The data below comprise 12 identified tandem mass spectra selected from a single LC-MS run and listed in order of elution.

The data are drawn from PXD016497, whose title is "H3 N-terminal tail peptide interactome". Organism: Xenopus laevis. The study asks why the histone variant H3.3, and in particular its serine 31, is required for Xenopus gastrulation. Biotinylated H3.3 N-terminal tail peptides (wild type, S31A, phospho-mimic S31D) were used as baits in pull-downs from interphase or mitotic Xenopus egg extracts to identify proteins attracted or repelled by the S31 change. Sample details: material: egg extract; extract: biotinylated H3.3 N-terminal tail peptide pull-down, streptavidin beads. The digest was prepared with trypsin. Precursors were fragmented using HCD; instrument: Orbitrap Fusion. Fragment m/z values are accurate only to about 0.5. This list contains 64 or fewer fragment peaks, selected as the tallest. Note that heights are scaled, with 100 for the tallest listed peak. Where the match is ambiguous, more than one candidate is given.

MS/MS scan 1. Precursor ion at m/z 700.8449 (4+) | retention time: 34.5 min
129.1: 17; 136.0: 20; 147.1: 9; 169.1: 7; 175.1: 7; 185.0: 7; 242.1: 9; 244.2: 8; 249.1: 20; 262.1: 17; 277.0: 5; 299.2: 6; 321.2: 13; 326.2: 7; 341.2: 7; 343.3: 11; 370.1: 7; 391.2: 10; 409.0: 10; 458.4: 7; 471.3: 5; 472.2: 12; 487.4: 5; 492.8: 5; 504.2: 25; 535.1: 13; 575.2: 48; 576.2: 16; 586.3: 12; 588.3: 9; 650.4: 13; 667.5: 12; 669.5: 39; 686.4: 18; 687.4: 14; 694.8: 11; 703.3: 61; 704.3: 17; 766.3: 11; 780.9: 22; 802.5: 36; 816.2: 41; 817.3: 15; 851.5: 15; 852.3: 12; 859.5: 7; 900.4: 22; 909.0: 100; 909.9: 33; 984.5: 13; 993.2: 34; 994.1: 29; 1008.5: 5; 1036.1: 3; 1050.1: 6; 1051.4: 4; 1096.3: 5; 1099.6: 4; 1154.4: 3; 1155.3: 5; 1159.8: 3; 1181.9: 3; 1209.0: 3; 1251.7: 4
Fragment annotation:
* 175.1 = y1 +R
* 262.1 = y2 +S
* 391.2 = y3 +E
* 504.2 = y4 +L
* 575.2 = y5 +A
* 703.3 = y6 +Q
* 984.5 = y9 +PAI
* 492.8 = y9++
* 1099.6 = y10 +D
* 1251.7 = y23++
* 185.0 = b2 +LA
* 299.2 = b3 +N
* 535.1 = b5 +VH
* 1051.4 = b10
* 851.5 = b16++
* 909.0 = b17++ +D
* 993.2 = b19++ +PA
* 766.3 = b22+++ +IQA
* 244.2 = y2-H2O
* 686.4 = y6-NH3
* 370.1 = a4
* 816.2 = y7 or b15++
* 900.4 = b17-NH3++ or b17-H2O++
* 576.2 = y5 isotope
* 704.3 = y6 isotope
Best hit: LANVHQATSENHEQAADPAIQALESR 99%

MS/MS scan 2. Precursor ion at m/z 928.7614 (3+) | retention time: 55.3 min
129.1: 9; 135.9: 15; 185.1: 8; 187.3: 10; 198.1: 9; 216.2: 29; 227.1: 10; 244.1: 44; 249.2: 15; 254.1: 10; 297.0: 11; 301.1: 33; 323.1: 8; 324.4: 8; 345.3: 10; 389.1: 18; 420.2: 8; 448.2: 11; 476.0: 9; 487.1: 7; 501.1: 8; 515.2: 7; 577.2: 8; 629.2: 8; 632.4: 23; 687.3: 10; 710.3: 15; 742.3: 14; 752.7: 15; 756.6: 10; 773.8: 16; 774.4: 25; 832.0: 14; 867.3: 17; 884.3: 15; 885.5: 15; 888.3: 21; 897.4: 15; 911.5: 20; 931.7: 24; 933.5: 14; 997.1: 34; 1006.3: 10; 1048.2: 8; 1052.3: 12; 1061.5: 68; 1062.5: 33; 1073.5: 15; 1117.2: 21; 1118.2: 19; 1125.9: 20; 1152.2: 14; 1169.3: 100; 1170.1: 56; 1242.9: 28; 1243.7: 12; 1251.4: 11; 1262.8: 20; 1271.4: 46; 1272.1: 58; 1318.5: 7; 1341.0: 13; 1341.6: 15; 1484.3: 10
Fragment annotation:
* 632.4 = y5
* 888.3 = y14++
* 931.7 = y15++ +S
* 997.1 = y16++ +M
* 1061.5 = y17++ +E
* 1125.9 = y18++ +Q
* 1169.3 = y19++ +S
* 1242.9 = y20++ +F
* 1271.4 = y21++ +G
* 244.1 = b2 +NE
* 301.1 = b3 +G
* 448.2 = b4 +F
* 129.1 = y1-H2O
* 487.1 = y4-NH3
* 227.1 = b2-NH3
* 420.2 = a4
* 216.2 = a2 or y2-H2O
* 773.8 = y12++ or y19-H2O+++
Best hit: NEGFSQEMSLDEWRSLQDQNRSK 90%

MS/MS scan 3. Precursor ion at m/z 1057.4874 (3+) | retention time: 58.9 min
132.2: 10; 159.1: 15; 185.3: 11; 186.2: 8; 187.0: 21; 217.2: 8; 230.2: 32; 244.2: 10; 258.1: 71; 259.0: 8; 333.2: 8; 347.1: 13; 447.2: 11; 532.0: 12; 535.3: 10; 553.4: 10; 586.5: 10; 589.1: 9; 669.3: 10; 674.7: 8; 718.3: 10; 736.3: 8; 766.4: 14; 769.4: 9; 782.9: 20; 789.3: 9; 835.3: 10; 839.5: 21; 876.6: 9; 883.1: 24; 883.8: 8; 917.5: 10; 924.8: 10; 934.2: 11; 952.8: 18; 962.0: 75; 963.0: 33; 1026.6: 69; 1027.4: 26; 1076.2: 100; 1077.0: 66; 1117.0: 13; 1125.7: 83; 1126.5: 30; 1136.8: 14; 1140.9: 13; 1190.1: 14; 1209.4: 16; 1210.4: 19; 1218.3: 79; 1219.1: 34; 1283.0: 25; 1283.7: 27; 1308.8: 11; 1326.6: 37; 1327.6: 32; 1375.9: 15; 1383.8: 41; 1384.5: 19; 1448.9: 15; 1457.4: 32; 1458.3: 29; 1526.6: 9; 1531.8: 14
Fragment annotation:
* 333.2 = y2 +WK
* 447.2 = y3 +N
* 553.4 = y12++
* 782.9 = y16++
* 839.5 = y17++ +I
* 883.1 = y18++ +S
* 962.0 = y20++ +GT
* 1026.6 = y21++ +E
* 1076.2 = y22++ +V
* 1125.7 = y23++ +V
* 1218.3 = y25++ +GQ
* 1283.0 = y26++ +E
* 1383.8 = y28++ +DS
* 1457.4 = y29++ +F
* 258.1 = b2 +AW
* 736.3 = b6
* 917.5 = y9-NH3
* 718.3 = b6-H2O
* 230.2 = a2
* 589.1 = y18+++ or b5-H2O
* 159.1 = Imm-W
Best hit: AWFDSEGQVVEGTSISESRGGGTGGGNTNWK 99%

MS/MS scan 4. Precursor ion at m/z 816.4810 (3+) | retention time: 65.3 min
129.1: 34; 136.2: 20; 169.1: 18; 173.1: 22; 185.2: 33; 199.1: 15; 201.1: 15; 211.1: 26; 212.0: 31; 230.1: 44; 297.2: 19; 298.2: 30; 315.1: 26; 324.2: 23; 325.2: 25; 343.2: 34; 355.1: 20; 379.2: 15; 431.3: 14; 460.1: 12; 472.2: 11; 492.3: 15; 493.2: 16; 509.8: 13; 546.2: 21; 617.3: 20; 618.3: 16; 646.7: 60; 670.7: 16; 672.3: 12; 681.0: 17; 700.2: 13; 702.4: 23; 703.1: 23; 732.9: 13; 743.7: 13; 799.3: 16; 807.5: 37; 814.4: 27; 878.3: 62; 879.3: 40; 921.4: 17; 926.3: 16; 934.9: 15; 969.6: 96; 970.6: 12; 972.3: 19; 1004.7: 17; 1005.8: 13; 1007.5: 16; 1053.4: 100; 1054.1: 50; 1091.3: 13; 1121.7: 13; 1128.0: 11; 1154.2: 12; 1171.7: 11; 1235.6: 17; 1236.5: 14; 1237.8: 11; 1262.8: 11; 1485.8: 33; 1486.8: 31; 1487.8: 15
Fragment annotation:
* 472.2 = y4
* 672.3 = y6 +VT
* 972.3 = y9 +GKD
* 1485.8 = y14
* 743.7 = y14++
* 807.5 = y15++ +K
* 646.7 = y18+++ +PLI
* 1004.7 = y19++ +A
* 230.1 = b3 +AAS
* 703.1 = b14++
* 129.1 = y1-H2O
* 212.0 = b3-H2O
* 493.2 = b6-H2O
* 315.1 = a4
* 325.2 = b4-H2O or y3-H2O
* 343.2 = y3 or b4
* 1053.4 = y20++ or b21++
* 1486.8 = y14 isotope
Best hit: AASIPAPLIKPVVFAGKDVTEPVK 90%

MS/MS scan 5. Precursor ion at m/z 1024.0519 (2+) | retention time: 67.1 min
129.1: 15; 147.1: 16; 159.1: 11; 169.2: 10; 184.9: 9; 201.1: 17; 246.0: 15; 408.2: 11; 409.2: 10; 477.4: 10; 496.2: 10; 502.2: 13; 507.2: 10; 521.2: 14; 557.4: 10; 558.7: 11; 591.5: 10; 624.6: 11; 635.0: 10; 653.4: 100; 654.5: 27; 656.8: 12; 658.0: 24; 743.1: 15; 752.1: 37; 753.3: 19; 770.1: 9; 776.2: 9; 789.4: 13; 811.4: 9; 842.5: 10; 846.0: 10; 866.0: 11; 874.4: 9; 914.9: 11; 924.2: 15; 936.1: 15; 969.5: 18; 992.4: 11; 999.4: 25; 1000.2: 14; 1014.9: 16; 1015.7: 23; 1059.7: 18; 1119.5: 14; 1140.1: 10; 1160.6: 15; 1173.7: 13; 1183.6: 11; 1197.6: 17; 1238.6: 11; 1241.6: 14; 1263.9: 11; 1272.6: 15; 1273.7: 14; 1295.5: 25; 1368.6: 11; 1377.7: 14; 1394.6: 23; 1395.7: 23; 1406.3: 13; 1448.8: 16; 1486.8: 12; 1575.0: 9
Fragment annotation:
* 147.1 = y1 +K
* 246.0 = y2 +V
* 653.4 = y7
* 752.1 = y8 +V
* 1059.7 = y11 +AHV
* 1173.7 = y12 +N
* 1272.6 = y13 +V
* 1486.8 = y15 +DV
* 924.2 = y18++ +SWS
* 201.1 = b2 +IS
* 874.4 = b8
* 1295.5 = b12
* 1394.6 = b13 +V
* 129.1 = y1-H2O
* 1377.7 = b13-NH3
* 1014.9 = precursor-H2O++
* 159.1 = Imm-W
* 654.5 = y7 isotope
* 753.3 = y8 isotope
* 1273.7 = y13 isotope
* 1395.7 = b13 isotope
Best hit: ISSWSDVVNAHVVPGPGVVK 90%

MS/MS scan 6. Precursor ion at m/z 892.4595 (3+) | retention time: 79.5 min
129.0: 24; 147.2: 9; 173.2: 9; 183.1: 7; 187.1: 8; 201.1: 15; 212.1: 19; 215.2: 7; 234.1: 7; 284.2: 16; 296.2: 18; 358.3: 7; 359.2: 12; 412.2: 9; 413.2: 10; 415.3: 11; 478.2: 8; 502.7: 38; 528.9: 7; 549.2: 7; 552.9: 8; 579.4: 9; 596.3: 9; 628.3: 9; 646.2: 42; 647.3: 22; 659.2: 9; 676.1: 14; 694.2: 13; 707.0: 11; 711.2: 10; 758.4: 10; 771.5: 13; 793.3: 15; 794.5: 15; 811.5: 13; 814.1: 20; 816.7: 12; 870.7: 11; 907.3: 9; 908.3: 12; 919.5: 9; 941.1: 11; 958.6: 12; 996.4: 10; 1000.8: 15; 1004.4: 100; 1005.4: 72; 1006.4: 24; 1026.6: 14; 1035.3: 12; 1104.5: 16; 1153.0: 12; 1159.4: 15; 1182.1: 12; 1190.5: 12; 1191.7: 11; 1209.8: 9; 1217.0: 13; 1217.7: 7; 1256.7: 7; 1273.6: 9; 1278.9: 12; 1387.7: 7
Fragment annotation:
* 147.2 = y1 +K
* 234.1 = y2 +S
* 478.2 = y4 +DE
* 549.2 = y5 +A
* 646.2 = y6 +P
* 793.3 = y7 +F
* 907.3 = y8 +N
* 1004.4 = y9 +P
* 502.7 = y9++
* 1190.5 = y11 +SV
* 1000.8 = y19++
* 201.1 = b2 +VT
* 415.3 = b4 +IT
* 129.0 = y1-H2O
* 1387.7 = y13-NH3
* 183.1 = b2-H2O
* 296.2 = b3-H2O
* 659.2 = b6-NH3
* 647.3 = y6 isotope
* 1005.4 = y9 isotope
Best hit: VTITNFPADKAIDVSVPNFPADESK 99%

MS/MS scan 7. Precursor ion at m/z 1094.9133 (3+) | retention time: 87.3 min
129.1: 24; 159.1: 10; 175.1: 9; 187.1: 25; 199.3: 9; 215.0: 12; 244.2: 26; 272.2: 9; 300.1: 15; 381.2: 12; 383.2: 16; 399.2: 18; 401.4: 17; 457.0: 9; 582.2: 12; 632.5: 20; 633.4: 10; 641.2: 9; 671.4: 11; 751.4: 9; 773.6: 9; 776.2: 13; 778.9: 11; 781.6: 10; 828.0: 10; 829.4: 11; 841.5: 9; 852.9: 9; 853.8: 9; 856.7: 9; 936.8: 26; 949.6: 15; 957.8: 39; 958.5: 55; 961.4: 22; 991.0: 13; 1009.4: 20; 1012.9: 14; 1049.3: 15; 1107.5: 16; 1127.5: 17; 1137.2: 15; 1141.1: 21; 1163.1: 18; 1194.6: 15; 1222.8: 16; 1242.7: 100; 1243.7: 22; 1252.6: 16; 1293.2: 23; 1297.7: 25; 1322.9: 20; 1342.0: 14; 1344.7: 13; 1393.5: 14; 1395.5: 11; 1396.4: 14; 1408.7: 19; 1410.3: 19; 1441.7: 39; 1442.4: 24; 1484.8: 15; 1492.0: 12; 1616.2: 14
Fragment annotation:
* 175.1 = y1 +R
* 632.5 = y6
* 1408.7 = y13
* 852.9 = y16++ +SAH
* 958.5 = y18++ +PN
* 1194.6 = y22++
* 1242.7 = y23++ +P
* 1293.2 = y24++ +T
* 1393.5 = y26++ +SL
* 1441.7 = y27++ +P
* 187.1 = b2 +SV
* 401.4 = b4 +IT
* 272.2 = a3
* 781.6 = b8-H2O or b15-H2O++
* 633.4 = y6 isotope
Best hit: SVITPSLTPMLLDPNSAHPNLHLSDGLTSVR 90%

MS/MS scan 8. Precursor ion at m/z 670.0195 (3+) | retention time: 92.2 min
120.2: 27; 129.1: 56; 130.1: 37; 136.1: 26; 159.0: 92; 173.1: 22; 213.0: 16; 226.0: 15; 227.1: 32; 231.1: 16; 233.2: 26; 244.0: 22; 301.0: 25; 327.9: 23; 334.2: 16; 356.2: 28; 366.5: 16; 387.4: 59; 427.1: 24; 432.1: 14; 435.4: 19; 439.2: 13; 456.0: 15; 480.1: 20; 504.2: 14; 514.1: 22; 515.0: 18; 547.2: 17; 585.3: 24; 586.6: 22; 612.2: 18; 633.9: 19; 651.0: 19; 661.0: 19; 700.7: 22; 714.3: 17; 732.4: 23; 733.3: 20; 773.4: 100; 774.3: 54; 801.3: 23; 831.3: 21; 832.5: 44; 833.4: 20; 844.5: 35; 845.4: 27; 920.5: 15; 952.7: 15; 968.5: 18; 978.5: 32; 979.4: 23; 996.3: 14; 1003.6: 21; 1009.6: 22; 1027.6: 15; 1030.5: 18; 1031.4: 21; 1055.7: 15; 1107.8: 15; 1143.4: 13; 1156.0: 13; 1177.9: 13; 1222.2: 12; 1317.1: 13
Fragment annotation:
* 547.2 = y5
* 773.4 = y7 +PE
* 387.4 = y7++
* 844.5 = y8 +A
* 1030.5 = y9 +W
* 585.3 = b5
* 732.4 = b6 +F
* 978.5 = b8 +VF
* 129.1 = y1-H2O
* 714.3 = b6-H2O
* 831.3 = b14++ or b7
* 159.0 = Imm-W
* 774.3 = y7 isotope
* 979.4 = b8 isotope
Best hit: KEDLVFVFWAPEEASLK 99%

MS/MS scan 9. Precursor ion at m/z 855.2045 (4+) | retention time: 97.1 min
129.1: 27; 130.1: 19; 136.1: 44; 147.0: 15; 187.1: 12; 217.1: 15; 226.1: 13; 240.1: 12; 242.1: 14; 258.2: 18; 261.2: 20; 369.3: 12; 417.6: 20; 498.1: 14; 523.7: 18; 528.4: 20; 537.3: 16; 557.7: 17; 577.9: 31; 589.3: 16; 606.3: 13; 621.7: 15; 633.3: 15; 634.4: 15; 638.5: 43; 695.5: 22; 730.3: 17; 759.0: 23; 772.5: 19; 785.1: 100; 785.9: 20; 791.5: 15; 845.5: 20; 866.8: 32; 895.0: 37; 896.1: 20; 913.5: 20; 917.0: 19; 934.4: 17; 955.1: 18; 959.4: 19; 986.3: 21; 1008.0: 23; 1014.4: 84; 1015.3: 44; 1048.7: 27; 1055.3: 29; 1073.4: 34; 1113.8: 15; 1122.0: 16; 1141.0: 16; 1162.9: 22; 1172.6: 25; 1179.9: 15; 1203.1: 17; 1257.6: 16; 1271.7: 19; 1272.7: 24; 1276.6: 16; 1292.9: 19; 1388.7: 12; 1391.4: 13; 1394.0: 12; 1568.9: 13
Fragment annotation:
* 147.0 = y1 +K
* 1014.4 = y9
* 1271.7 = y12 +ASV
* 1568.9 = y15 +PTV
* 785.1 = y15++
* 866.8 = y16++ +Y
* 895.0 = y17++ +G
* 261.2 = b2 +FL
* 986.3 = b9
* 1073.4 = b10 +S
* 537.3 = b10++
* 1172.6 = b11 +V
* 638.5 = b12++ +C
* 1388.7 = b13 +L
* 759.0 = b14++ +Q
* 1203.1 = b23++
* 1257.6 = b12-H2O
* 577.9 = y16+++ or b11-H2O++
* 136.1 = Imm-Y
* 1015.3 = y9 isotope
Best hit: FLEGVRNVASVCLQIGYPTVASVPHSVINGYK 90%

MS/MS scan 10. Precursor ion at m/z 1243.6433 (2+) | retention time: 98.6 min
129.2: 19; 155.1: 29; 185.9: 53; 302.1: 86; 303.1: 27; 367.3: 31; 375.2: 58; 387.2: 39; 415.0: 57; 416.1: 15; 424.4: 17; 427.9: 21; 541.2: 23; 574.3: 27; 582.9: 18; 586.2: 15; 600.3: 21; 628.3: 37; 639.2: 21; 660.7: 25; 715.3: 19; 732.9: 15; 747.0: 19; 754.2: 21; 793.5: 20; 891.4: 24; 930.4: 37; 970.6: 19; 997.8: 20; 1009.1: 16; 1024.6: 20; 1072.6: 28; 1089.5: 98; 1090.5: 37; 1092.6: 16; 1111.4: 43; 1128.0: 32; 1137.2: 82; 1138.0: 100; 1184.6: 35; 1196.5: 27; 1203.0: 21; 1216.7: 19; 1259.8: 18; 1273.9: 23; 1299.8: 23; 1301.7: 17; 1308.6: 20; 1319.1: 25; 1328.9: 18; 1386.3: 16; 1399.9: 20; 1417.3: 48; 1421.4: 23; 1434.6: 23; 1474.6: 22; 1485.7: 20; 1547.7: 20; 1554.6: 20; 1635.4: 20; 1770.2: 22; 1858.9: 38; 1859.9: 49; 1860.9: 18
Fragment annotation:
* 375.2 = y3 +PMK
* 574.3 = y5 +AQ
* 891.4 = y8 +GFL
* 1089.5 = y10 +PT
* 1858.9 = y17
* 930.4 = y17++
* 1137.2 = y21++
* 628.3 = b6
* 129.2 = y1-H2O
* 1072.6 = y10-NH3
* 185.9 = a2
* 600.3 = a6
* 1090.5 = y10 isotope
* 1859.9 = y17 isotope
Best hit: NVPGFLPTNDLTQPTGFLAQPMK 90%

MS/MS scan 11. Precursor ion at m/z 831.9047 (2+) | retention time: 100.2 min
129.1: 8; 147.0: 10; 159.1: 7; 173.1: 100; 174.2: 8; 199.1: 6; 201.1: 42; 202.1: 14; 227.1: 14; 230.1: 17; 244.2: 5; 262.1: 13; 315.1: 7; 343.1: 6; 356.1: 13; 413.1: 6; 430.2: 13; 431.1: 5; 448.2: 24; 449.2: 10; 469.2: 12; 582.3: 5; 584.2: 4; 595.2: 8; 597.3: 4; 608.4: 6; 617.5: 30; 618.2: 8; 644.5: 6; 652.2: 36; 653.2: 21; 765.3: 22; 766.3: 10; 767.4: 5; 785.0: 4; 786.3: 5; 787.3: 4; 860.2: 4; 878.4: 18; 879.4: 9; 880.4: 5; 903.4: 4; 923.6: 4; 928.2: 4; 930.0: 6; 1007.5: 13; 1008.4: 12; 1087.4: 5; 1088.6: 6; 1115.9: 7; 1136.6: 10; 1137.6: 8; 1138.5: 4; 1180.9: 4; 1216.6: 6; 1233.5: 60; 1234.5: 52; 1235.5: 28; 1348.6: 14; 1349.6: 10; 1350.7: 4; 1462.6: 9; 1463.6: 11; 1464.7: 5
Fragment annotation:
* 147.0 = y1 +K
* 262.1 = y2 +D
* 448.2 = y3 +W
* 595.2 = y4 +F
* 652.2 = y5 +G
* 765.3 = y6 +L
* 878.4 = y7 +L
* 1007.5 = y8 +E
* 1136.6 = y9 +E
* 1233.5 = y10 +P
* 617.5 = y10++
* 1348.6 = y11 +D
* 1462.6 = y12 +N
* 201.1 = b2 +SL
* 315.1 = b3 +N
* 430.2 = b4 +D
* 129.1 = y1-H2O
* 244.2 = y2-H2O
* 1216.6 = y10-NH3
* 413.1 = b4-NH3
* 173.1 = a2
* 159.1 = Imm-W
* 449.2 = y3 isotope
* 766.3 = y6 isotope
* 879.4 = y7 isotope
* 1137.6 = y9 isotope
* 1234.5 = y10 isotope
* 1349.6 = y11 isotope
* 1463.6 = y12 isotope
Best hit: SLNDPEELLGFWDK 99%

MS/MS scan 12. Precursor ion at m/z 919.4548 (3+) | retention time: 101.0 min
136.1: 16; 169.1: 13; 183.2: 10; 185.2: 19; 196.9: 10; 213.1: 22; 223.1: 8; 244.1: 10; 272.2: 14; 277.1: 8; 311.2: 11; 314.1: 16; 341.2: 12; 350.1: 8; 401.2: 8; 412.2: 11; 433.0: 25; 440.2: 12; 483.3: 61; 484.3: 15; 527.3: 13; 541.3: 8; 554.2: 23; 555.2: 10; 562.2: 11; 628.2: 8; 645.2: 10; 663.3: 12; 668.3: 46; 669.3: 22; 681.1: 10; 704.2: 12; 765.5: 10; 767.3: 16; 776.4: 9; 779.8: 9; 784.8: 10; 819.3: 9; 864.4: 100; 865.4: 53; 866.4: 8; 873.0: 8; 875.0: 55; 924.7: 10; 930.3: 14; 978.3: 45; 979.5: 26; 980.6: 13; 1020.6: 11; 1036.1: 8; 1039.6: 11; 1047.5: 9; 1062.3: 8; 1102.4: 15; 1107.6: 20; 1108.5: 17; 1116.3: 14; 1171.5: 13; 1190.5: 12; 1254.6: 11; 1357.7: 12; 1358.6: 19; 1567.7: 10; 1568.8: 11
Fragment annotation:
* 272.2 = y2 +PR
* 483.3 = y4 +PN
* 554.2 = y5 +A
* 668.3 = y6 +N
* 767.3 = y7 +V
* 864.4 = y8 +P
* 978.3 = y9 +N
* 1107.6 = y10 +E
* 1254.6 = y11 +F
* 1357.7 = y12 +C
* 1567.7 = y14 +PI
* 784.8 = y14++
* 1047.5 = y19++
* 213.1 = b2 +VL
* 562.2 = b5 +YGE
* 663.3 = b6 +T
* 1102.4 = b10
* 645.2 = b6-H2O
* 1171.5 = b11-H2O
* 1036.1 = b19-H2O++
* 433.0 = b4 or y8++
* 136.1 = Imm-Y
* 484.3 = y4 isotope
* 555.2 = y5 isotope
* 669.3 = y6 isotope
* 865.4 = y8 isotope
* 979.5 = y9 isotope
* 1108.5 = y10 isotope
* 1568.8 = y14 isotope
Best hit: VLYGETPWGVSPICFENPVNAPNPR 99%